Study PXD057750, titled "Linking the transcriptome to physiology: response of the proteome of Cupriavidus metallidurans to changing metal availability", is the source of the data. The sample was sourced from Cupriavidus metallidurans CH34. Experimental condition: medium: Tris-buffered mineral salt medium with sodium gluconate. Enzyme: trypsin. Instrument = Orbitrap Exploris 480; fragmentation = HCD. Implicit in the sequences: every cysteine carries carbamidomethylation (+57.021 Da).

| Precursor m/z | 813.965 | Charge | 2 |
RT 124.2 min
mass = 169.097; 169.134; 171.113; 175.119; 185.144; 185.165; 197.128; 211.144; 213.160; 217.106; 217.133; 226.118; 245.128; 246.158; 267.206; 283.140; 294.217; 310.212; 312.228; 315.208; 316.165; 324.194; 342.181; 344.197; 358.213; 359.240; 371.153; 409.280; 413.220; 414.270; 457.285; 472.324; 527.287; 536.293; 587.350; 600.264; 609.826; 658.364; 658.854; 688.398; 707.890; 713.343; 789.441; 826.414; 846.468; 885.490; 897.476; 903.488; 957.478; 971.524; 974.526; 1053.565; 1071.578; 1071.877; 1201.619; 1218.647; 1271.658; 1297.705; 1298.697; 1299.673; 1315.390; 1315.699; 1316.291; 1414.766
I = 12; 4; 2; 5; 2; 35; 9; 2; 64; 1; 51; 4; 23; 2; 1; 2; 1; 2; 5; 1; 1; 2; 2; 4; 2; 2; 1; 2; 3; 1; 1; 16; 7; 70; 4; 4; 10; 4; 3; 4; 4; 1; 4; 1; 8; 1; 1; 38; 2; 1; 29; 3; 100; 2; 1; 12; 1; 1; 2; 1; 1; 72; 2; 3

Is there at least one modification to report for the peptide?
Negative.

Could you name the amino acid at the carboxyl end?
Arginine, symbol R.

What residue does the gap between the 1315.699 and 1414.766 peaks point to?
The difference is 99.067, which corresponds to valine (V), residue mass 99.068.

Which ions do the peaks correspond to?
y1 at 175.119, y2 at 246.158, y3 at 359.240, y4 at 472.324, y5 at 587.350, y6 at 688.398, y7 at 789.441, y8 at 846.468, y9 at 903.488, y10 at 974.526, y11 at 1071.578, y11++ at 536.293, y12 at 1218.647, y12++ at 609.826, y13 at 1315.699, y14 at 1414.766, y14++ at 707.890, b2 at 213.160, b3 at 312.228, b4 at 409.280, y11-H2O at 1053.565, y11-H2O++ at 527.287, y12-NH3 at 1201.619, b3-H2O at 294.217, a2 at 185.165, internal-PA at 169.097, internal-VP-CO at 169.134, internal-VP at 197.128, internal-PF-CO at 217.133, internal-PAG at 226.118, internal-PF at 245.128, internal-PAGG at 283.140, internal-FPA at 316.165, internal-PFP at 342.181, internal-VPF at 344.197, internal-PFPA at 413.220

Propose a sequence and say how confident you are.
LVVPFPAGGTTDILAR
Reliability: 99%
Other candidates: none

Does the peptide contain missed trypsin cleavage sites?
No missed sites.

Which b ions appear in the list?
b2, b3 and b4.